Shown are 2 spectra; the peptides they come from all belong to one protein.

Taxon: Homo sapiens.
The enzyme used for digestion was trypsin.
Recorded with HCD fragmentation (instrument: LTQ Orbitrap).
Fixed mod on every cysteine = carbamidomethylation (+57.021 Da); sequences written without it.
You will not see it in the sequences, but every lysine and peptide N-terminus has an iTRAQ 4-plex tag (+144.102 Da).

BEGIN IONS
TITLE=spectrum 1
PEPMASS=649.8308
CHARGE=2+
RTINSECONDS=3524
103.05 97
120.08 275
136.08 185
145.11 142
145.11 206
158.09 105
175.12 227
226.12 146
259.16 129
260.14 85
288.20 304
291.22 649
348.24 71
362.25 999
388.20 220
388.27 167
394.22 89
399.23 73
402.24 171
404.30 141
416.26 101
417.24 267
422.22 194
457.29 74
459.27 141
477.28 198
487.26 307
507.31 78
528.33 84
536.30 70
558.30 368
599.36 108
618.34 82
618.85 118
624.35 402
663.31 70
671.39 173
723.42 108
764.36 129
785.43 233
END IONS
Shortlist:
1. NYITMDELR | firm, 99%
Ion assignments:
288.20  y2
417.24  y3
175.12  y1
422.22  b2
136.08  imm Y
259.16  b1
764.36  y6
158.09  y1-NH3
394.22  a2
618.34  b4-H2O
507.31  a3
399.23  y3-H2O
663.31  y5

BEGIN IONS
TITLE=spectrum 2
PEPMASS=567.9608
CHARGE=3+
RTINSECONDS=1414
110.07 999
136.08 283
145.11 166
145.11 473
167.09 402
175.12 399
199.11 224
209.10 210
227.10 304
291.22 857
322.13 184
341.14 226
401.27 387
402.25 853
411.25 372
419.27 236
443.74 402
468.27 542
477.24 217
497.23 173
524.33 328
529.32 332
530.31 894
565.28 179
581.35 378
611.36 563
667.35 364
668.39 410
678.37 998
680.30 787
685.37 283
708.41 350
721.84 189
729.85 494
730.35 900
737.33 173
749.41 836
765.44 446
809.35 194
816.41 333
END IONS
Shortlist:
1. VPENTMHAMQQK | firm, 99%
Ion assignments:
110.07  imm H
678.37  y4
530.31  y3-NH3
291.22  y1
402.25  y2-NH3
749.41  y5
729.85  y11^2
443.74  y6^2
401.27  y2-H2O
667.35  b5-H2O
816.41  b6
529.32  y3-H2O
227.10  int(PE)
685.37  b5
419.27  y2
341.14  int(PEN)
199.11  int(PE-CO)
477.24  b7^2
209.10  int(HA)

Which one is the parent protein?
Alpha-actinin-1 (ACTN1, P12814).

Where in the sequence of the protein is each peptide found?
VPENTMHAMQQK (301-312), NYITMDELR (841-849).

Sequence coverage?
The protein has 892 residues and they cover 21 of them (2%).